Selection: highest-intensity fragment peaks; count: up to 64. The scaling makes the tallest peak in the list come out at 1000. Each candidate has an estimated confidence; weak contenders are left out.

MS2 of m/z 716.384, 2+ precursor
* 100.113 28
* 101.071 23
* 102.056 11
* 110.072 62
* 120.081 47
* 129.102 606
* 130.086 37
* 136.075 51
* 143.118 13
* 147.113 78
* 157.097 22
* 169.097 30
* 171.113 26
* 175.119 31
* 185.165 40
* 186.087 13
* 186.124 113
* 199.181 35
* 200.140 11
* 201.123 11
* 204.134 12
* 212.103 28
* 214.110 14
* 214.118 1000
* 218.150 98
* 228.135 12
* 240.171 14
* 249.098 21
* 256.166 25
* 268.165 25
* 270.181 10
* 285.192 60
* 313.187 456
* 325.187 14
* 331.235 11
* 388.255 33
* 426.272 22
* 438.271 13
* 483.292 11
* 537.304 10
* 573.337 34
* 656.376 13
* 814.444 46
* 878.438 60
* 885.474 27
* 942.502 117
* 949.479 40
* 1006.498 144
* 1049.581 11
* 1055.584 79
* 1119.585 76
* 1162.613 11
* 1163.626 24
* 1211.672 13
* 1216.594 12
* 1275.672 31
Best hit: (cam)-VGVIGAGTM(ox)GQGIAK (prob. 90%)
Modified residues: carbamidomethylation on the N-terminus and oxidation on M9; Chemical formula: C60H106N18O20S; Calculated mass: 1430.7551 Da; Cleavages seen: 11 of 14; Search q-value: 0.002; Order not fixed by the main ion series: G7-M9, G10-Q11
What each peak is: 101.071 Imm-Q | 129.102 a1 | 130.086 y1-NH3 | 143.118 int IG-CO | 147.113 y1 | 157.097 b1 | 171.113 int IG | 186.087 int GQ | 186.124 a2 | 200.140 y2-H2O | 201.123 y2-NH3 | 214.118 b2 | 218.150 y2 | 270.181 int GVI | 285.192 a3 | 313.187 b3 | 331.235 y3 | 388.255 y4 | 426.272 b4 | 483.292 b5 | 573.337 y6 | 656.376 y7-CH4SO | 814.444 y9-CH4SO | 878.438 y9 | 885.474 y10-CH4SO | 942.502 y11-CH4SO | 949.479 y10 | 1006.498 y11 | 1055.584 y12-CH4SO | 1119.585 y12 | 1211.672 y14-CH4SO | 1275.672 y14

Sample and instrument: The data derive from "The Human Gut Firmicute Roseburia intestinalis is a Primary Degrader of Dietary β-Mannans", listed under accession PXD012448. Source organism: Roseburia intestinalis L1-82. Experimental condition: strain: L1-82; genome: PRJNA30005; medium: YCFA with 0.5% acetylated galactoglucomannan; time: mid-exponential phase. Enzymatic digestion was performed using trypsin. Acquisition: HCD on Q Exactive.